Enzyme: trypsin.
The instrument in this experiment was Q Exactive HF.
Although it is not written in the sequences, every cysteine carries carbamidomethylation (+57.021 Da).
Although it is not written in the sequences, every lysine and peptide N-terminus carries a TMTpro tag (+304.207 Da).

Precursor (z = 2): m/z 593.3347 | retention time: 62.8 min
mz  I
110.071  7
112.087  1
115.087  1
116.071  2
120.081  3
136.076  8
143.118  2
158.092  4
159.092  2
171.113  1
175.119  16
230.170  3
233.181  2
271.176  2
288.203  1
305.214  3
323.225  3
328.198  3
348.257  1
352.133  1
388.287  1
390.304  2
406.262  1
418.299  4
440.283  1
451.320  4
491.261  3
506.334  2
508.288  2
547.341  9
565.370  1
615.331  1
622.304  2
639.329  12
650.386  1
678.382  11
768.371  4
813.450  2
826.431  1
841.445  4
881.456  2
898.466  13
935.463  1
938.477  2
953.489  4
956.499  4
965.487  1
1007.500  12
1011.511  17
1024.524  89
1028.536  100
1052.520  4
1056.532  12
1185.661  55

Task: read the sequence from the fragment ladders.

The neutral mass of the precursor (m/z 593.3347, 2+) is 1184.655 Da.

y ladder, read from the C-terminal end, beginning with water plus a proton (19.018):
y1 175.119: +156.101 = R
y2 288.203: +113.084 = L/I
y4 508.288: +220.085 = perhaps G + Y (order unknown)
y5 639.329: +131.041 = M
y6 768.371: +129.042 = E
Gap between the last y ion and the whole peptide (MH+): 417.29 = L/I with the terminal +304.21

Here is the b series, read from the N-terminus and starting from a proton (1.007):
b1 418.299: +417.292 = L/I with the terminal +304.21
b2 547.341: +129.042 = E
b3 678.382: +131.041 = M
b4 841.445: +163.063 = Y
b5 898.466: +57.021 = G
Remainder from the last b ion to MH+ minus water: 269.19 = perhaps L/I + R (order unknown)

The match is LEMYGIR (calculated mass 1184.655 Da). The masses do not tell L from I, so that choice is not read from the ladders.

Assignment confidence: 99%
Assigned peaks: 112.087 = R-NH3 immonium, 136.076 = Y immonium, 158.092 = y1-NH3, 175.119 = y1, 271.176 = y2-NH3, 288.203 = y2, 305.214 = tag ion, 328.198 = y3-NH3, 352.133 = MYG internal, 390.304 = a1, 418.299 = b1, 491.261 = y4-NH3, 508.288 = y4, 547.341 = b2, 622.304 = y5-NH3, 639.329 = y5, 650.386 = a3, 678.382 = b3, 768.371 = y6, 813.450 = a4, 841.445 = b4, 898.466 = b5, 1185.661 = parent